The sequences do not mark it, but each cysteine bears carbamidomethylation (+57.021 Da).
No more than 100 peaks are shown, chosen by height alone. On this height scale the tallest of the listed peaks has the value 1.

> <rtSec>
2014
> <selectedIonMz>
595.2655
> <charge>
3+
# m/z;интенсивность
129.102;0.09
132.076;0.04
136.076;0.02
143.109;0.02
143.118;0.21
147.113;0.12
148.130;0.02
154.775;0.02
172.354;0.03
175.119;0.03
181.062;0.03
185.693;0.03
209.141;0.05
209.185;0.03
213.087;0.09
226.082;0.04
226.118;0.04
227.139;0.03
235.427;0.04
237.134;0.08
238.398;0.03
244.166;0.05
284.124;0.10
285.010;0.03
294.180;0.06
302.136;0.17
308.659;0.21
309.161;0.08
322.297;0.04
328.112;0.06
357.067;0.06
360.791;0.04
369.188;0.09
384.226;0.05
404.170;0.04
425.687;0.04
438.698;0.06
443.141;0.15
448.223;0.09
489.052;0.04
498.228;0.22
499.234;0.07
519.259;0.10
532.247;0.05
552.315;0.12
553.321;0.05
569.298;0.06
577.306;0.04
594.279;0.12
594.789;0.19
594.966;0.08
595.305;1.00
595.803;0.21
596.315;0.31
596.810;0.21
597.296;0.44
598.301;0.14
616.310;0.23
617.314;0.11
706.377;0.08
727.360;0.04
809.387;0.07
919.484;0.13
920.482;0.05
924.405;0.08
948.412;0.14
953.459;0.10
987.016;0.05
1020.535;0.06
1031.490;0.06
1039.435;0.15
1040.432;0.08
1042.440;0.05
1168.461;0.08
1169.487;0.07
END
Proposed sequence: RPDEVPDDDEPAGPM[Oxidation]K
How sure: almost certain
Modified residues: oxidation on M15
Theoretical neutral mass: 1782.7730 Da
Precursor error: +0.9 ppm
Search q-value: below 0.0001
Protein: Neuroplastin (Nptn, P97300)
Protein's organism: Mus musculus
Residues whose order the peaks leave open: R1-D3, P6-D7, G13-M15
Ion assignments: 147.113 is y_1 +K; 448.223 is y_4 +GPM[Oxidation]; 519.259 is y_5 +A; 616.310 is y_6 +P; 308.659 is y_6^2; 369.188 is b_3 +RPD; 498.228 is b_4 +E; 597.296 is b_5 +V; 809.387 is b_7 +PD; 924.405 is b_8 +D; 1039.435 is b_9 +D; 1168.461 is b_10 +E; 129.102 is y_1-18; 384.226 is y_4-64; 552.315 is y_6-64; 1169.487 is y_11-18; 237.134 is b_2-17; 213.087 is PD internal; 226.118 is PAG internal; 328.112 is PDD internal; 443.141 is PDDD internal; 309.161 is y_6^2 M+1; 499.234 is b_4 M+1; 553.321 is y_6-64 M+1; 598.301 is b_5 M+1; 617.314 is y_6 M+1; 1040.432 is b_9 M+1

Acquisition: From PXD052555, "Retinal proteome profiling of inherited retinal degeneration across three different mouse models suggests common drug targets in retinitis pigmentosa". Source species: Mus musculus. The proteins underwent trypsin digestion. Measured on Q Exactive (HCD).